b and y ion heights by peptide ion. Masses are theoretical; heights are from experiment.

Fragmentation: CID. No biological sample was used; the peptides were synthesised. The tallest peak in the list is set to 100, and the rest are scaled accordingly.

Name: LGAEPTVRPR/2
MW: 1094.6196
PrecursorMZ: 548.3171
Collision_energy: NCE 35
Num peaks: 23
171.113 5 b2
175.119 3 y1
242.150 8 b3
272.172 11 y2
314.698 1 y5++
363.224 100 y6++
371.193 9 b4
427.746 13 y7++
428.273 13 y3
461.261 1 b9++
463.264 10 y8++
468.245 2 b5
491.775 16 y9++
527.341 8 y4
569.293 6 b6
628.389 4 y5
668.361 2 b7
725.442 37 y6
824.462 12 b8
854.484 2 y7
921.515 5 b9
925.521 2 y8
982.543 1 y9

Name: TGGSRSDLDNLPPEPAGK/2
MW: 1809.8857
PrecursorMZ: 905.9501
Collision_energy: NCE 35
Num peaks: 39
275.171 1 y3
303.130 1 b4
372.224 19 y4
445.204 1 b9++
459.231 1 b5
501.267 1 y5
502.226 1 b10++
519.267 1 y10++
546.263 1 b6
558.768 1 b11++
598.320 6 y6
607.294 1 b12++
633.322 1 y12++
655.820 1 b13++
661.290 15 b7
676.838 1 y13++
695.372 100 y7
720.342 1 b14++
754.889 2 y14++
774.374 5 b8
804.387 2 b16++
808.456 5 y8
826.916 4 y16++
832.897 3 b17++
855.426 3 y17++
889.401 41 b9
922.499 20 y9
1003.444 11 b10
1037.526 4 y10
1116.528 100 b11
1150.610 10 y11
1213.581 8 b12
1265.637 1 y12
1310.634 1 b13
1352.669 1 y13
1439.676 37 b14
1536.729 1 b15
1607.766 2 b16
1664.787 1 b17

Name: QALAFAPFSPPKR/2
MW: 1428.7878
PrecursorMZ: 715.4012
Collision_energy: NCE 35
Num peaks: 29
303.214 1 y2
313.187 7 b3
366.214 4 y6++
384.224 5 b4
400.267 1 y3
414.740 5 y7++
450.259 3 y8++
497.319 22 y4
523.793 3 y9++
531.293 9 b5
559.311 7 y10++
584.352 12 y5
602.330 16 b6
615.853 16 y11++
628.345 3 b12++
651.372 5 y12++
699.382 3 b7
731.420 3 y6
828.473 100 y7
846.451 2 b8
899.510 44 y8
933.483 7 b9
1030.536 1 b10
1046.578 28 y9
1117.615 20 y10
1127.588 1 b11
1230.699 5 y11
1255.683 4 b12
1301.736 1 y12

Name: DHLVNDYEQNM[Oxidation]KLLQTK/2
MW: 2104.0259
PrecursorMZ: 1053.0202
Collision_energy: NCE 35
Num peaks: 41
366.177 36 b3
376.219 10 y3
465.246 22 b4
489.303 23 y4
496.284 1 y8++
560.313 1 y9++
579.289 14 b5
602.387 14 y5
614.765 1 b10++
688.283 1 b11++
694.315 41 b6
706.366 2 y11++
730.482 11 y6
752.330 2 b12++
763.880 2 y12++
808.872 3 b13++
820.901 5 y13++
857.379 22 b7
865.414 8 b14++
870.435 15 y14++
877.518 8 y7
926.977 28 y15++
929.444 28 b15++
979.967 18 b16++
986.421 60 b8
991.560 17 y8
995.507 100 y16++
1114.480 22 b9
1119.619 16 y9
1228.523 12 b10
1248.662 17 y10
1375.558 14 b11
1411.725 56 y11
1503.653 13 b12
1526.752 16 y12
1616.737 6 b13
1640.795 31 y13
1729.821 20 b14
1739.863 15 y14
1852.947 2 y15
1857.880 4 b15

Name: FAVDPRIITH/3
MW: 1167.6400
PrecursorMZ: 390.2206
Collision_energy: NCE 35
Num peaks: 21
129.066 1 y2++
156.077 1 y1
219.113 4 b2
242.150 1 y4++
257.124 1 y2
318.181 1 b3
320.200 1 y5++
368.727 100 y6++
400.227 1 b7++
426.240 1 y7++
433.208 37 b4
475.775 4 y8++
483.293 1 y4
507.293 1 b9++
511.293 1 y9++
530.261 1 b5
639.394 1 y5
686.362 1 b6
736.446 1 y6
851.473 1 y7
912.530 1 b8

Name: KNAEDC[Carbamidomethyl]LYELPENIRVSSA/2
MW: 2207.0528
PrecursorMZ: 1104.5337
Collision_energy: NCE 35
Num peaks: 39
314.182 1 b3
363.187 1 y4
443.225 1 b4
519.289 5 y5
543.301 1 y10++
558.252 7 b5
562.240 1 b9++
632.373 2 y6
667.308 1 b11++
689.354 1 y12++
718.282 1 b6
746.416 8 y7
831.367 5 b7
845.393 1 b14++
875.458 3 y8
883.425 1 y15++
923.444 5 b15++
972.511 100 y9
983.465 1 y17++
994.430 9 b8
1016.494 4 b17++
1040.486 2 y18++
1060.010 5 b18++
1085.595 29 y10
1123.472 9 b9
1214.638 18 y11
1236.557 38 b10
1333.609 1 b11
1377.701 20 y12
1462.652 4 b12
1490.785 5 y13
1576.695 1 b13
1650.816 19 y14
1689.779 3 b14
1765.843 6 y15
1845.880 1 b15
1894.885 2 y16
1944.948 1 b16
1965.922 4 y17

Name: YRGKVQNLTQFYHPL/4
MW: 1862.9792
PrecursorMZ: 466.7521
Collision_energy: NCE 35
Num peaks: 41
132.102 4 y1
160.589 1 b2++
169.101 3 b4+++
189.100 1 b3++
202.124 1 b5+++
229.155 9 y2
244.810 2 b6+++
253.148 2 b4++
265.142 3 y4++
282.824 1 b7+++
320.172 10 b2
320.519 10 b8+++
338.676 37 y5++
354.201 33 b9+++
366.214 10 y3
377.193 5 b3
396.888 20 b10+++
402.706 26 y6++
423.733 69 b7++
445.910 44 b11+++
453.229 11 y7++
480.275 34 b8++
496.605 1 y12+++
500.265 8 b12+++
509.771 3 y8++
515.612 7 y13+++
529.277 62 y4
530.799 77 b9++
578.302 26 b14+++
594.828 83 b10++
604.357 2 b5
668.362 8 b11++
676.345 100 y5
680.356 1 y11++
732.415 1 b6
744.404 2 y12++
804.404 11 y6
818.423 7 b13++
846.458 1 b7
905.452 1 y7
959.542 1 b8

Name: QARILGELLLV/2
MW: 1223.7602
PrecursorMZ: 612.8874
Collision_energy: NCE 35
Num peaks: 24
200.103 1 b2
231.170 7 y2
320.200 1 b6++
344.254 1 y3
356.204 1 b3
384.722 1 b7++
441.264 16 b8++
457.338 3 y4
469.288 2 b4
497.806 79 b9++
513.340 1 y9++
554.348 100 b10++
582.372 4 b5
586.381 1 y5
639.394 1 b6
643.403 1 y6
756.487 1 y7
768.436 6 b7
869.571 1 y8
881.520 11 b8
994.604 27 b9
1025.672 1 y9
1096.709 1 y10
1107.688 1 b10

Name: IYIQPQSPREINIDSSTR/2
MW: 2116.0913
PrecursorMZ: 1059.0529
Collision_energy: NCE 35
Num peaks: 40
363.199 1 y3
390.239 1 b3
450.231 64 y4
518.297 2 b4
542.301 1 b9++
565.258 5 y5
595.810 1 y10++
615.350 1 b5
644.336 3 y11++
678.342 4 y6
687.852 4 y12++
720.386 1 b12++
743.409 1 b6
776.928 1 b13++
792.385 12 y7
800.408 20 y14++
830.441 2 b7
834.441 1 b14++
877.957 1 b15++
905.469 12 y8
920.979 9 y16++
927.493 2 b8
1002.511 2 y17++
1034.511 11 y9
1083.595 3 b9
1190.612 1 y10
1212.637 6 b10
1287.665 3 y11
1325.721 3 b11
1374.697 2 y12
1439.764 4 b12
1502.756 1 y13
1552.848 5 b13
1599.808 2 y14
1667.875 100 b14
1727.867 1 y15
1754.907 1 b15
1840.951 1 y16
1841.939 2 b16
1942.987 4 b17

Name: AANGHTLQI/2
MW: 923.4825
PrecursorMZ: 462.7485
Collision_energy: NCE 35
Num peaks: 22
132.102 2 y1
143.081 2 b2
226.106 10 b5++
257.124 1 b3
260.160 7 y2
276.630 1 b6++
306.179 1 y5++
314.146 1 b4
333.172 3 b7++
373.245 1 y3
391.711 6 y7++
397.201 100 b8++
427.230 3 y8++
451.205 4 b5
474.292 1 y4
552.253 1 b6
611.351 1 y5
665.337 19 b7
668.373 2 y6
782.416 8 y7
793.395 43 b8
853.453 1 y8

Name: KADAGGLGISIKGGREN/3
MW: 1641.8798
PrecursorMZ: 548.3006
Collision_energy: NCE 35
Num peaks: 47
158.087 1 b3++
200.139 2 b2
222.116 1 b5++
238.117 1 y4++
262.103 1 y2
307.169 1 b7++
315.166 3 b3
330.675 5 y6++
335.680 1 b8++
386.203 3 b4
387.217 3 y7++
392.222 1 b9++
418.204 3 y3
430.733 5 y8++
435.738 2 b10++
443.225 2 b5
475.226 6 y4
487.275 3 y9++
492.280 2 b11++
500.246 5 b6
515.786 10 y10++
532.247 43 y5
556.327 1 b12++
572.328 2 y11++
584.838 3 b13++
600.838 4 y12++
613.330 4 b7
613.349 4 b14++
629.349 13 y13++
660.342 22 y6
664.868 24 y14++
670.352 7 b8
691.399 2 b15++
722.381 59 y15++
757.900 100 y16++
773.426 5 y7
783.436 6 b9
860.458 9 y8
870.468 5 b10
973.543 1 y9
983.552 8 b11
1030.564 3 y10
1111.647 1 b12
1143.648 1 y11
1168.668 1 b13
1200.670 1 y12
1257.691 1 y13

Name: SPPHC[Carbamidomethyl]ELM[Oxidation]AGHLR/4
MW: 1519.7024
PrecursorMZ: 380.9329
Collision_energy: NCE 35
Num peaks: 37
142.425 1 y3+++
144.605 1 y2++
161.433 1 y4+++
175.119 2 y1
185.092 60 b2
185.112 60 y5+++
210.106 6 b4++
213.135 2 y3++
234.123 1 y6+++
241.645 2 y4++
277.164 2 y5++
282.145 2 b3
288.203 4 y2
290.121 2 b5++
350.682 6 y6++
354.642 7 b6++
407.224 7 y7++
411.184 4 b7++
411.843 4 b11+++
413.862 20 y10+++
419.204 6 b4
425.262 58 y3
471.745 6 y8++
478.564 100 y12+++
482.283 7 y4
484.702 4 b8++
548.731 1 b10++
551.760 36 y9++
553.320 17 y5
579.234 1 b5
617.261 1 b11++
620.290 5 y10++
668.816 1 y11++
700.356 2 y6
708.277 1 b6
813.440 1 y7
942.483 1 y8